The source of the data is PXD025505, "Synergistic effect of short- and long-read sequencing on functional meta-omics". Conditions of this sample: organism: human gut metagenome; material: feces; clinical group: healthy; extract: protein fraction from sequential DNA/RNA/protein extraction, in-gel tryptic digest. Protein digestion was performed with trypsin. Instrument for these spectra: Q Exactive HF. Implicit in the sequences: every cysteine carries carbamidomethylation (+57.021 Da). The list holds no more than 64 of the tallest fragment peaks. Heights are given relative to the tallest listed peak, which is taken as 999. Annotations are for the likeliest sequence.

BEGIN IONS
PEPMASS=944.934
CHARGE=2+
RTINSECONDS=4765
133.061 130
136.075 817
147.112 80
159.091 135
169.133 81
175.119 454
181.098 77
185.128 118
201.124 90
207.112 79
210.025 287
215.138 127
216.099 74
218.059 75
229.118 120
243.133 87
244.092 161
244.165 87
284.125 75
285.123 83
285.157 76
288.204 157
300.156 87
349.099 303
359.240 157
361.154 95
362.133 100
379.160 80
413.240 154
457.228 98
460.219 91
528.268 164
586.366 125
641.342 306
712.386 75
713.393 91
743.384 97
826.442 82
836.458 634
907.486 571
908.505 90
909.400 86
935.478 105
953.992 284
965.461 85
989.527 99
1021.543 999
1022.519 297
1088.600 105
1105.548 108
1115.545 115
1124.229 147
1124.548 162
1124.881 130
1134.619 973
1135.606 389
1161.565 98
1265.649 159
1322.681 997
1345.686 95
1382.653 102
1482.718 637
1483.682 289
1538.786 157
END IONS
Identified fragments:
| m/z | ion |
|---|---|
| 175.119 | y1 +R |
| 288.204 | y2 +L |
| 359.240 | y3 +A |
| 586.366 | y5 +NL |
| 836.458 | y7 +SY |
| 907.486 | y8 +A |
| 1021.543 | y9 +N |
| 1134.619 | y10 +L |
| 1265.649 | y11 +M |
| 1322.681 | y12 +G |
| 1482.718 | y13 +C |
| 244.092 | b3 +GDA |
| 216.099 | a3 |
| 185.128 | int LA |
| 218.059 | int CG |
| 349.099 | int CGM |
| 136.075 | imm. Y |
First choice: GDAYCGMLNASYNLALR
Chance of being right: 99%
Close rivals: none
Modifications: only the fixed ones
Monoisotopic mass: 1887.8608 Da
Share of listed intensity explained: 55%
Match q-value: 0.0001
Observed mass: 1887.853 Da